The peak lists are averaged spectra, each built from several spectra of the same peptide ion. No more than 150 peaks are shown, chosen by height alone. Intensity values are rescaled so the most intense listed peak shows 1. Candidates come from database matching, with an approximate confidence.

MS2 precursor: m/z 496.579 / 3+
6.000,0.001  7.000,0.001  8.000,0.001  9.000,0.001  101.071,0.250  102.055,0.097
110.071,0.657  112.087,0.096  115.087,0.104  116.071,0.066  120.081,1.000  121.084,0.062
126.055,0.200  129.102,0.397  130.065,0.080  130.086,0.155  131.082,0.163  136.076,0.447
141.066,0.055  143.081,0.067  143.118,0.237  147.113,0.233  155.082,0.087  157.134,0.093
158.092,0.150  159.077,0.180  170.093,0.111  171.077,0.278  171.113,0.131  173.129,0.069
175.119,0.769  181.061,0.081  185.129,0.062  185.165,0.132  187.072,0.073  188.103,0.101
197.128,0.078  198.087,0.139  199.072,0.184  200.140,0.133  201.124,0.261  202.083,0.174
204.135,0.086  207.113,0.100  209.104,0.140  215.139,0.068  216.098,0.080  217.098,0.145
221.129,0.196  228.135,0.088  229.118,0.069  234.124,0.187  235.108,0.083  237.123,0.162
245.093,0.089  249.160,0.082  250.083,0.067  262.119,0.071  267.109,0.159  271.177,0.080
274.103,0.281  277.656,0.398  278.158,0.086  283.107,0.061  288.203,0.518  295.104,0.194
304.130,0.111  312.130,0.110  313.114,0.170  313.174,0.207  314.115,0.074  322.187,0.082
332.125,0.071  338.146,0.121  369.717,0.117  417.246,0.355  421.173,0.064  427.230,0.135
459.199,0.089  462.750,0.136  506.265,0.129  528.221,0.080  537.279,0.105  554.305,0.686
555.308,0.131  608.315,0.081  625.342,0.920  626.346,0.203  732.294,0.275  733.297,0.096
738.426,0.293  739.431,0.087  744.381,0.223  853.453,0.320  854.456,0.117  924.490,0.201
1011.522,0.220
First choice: QSNFSADIAHEIR
Confidence: 99%
Modifications: none | Elemental formula: C63H98N20O22 | Share of listed intensity explained: 73%
Labelled peaks:
mz,ion
101.071,a_1
102.055,immonium E
110.071,immonium H
112.087,immonium R-NH3
120.081,immonium F
121.084,immonium F iso1
131.082,int SA-CO
141.066,int SA-H2O
157.134,int IA-CO
158.092,y_1-NH3
159.077,int SA
175.119,y_1
185.129,int IA
187.072,int AD
188.103,a_2
198.087,b_2-H2O
199.072,b_2-NH3
201.124,int DI-CO
202.083,int SN
207.113,int FS-CO
209.104,int AH
216.098,b_2
217.098,int FS-H2O
229.118,int DI
234.124,int NF-CO
235.108,int FS
262.119,int NF
267.109,int HE
271.177,y_2-NH3
274.103,int SAD
277.656,y_4 2+
278.158,y_4 2+ iso1
288.203,y_2
312.130,b_3-H2O
313.114,b_3-NH3
313.174,y_5 2+
314.115,b_3-NH3 iso1
322.187,int IAH
338.146,int AHE
369.717,y_6 2+
417.246,y_3
421.173,int FSAD
427.230,y_7 2+
459.199,b_4-H2O
462.750,y_8 2+
506.265,y_9 2+
537.279,y_4-NH3
554.305,y_4
555.308,y_4 iso1
608.315,y_5-NH3
625.342,y_5
626.346,y_5 iso1
732.294,b_7-H2O
733.297,b_7-H2O iso1
738.426,y_6
739.431,y_6 iso1
853.453,y_7
854.456,y_7 iso1
924.490,y_8
1011.522,y_9

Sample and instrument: The sample derives from Escherichia coli. The technique used to fragment the peptides was HCD.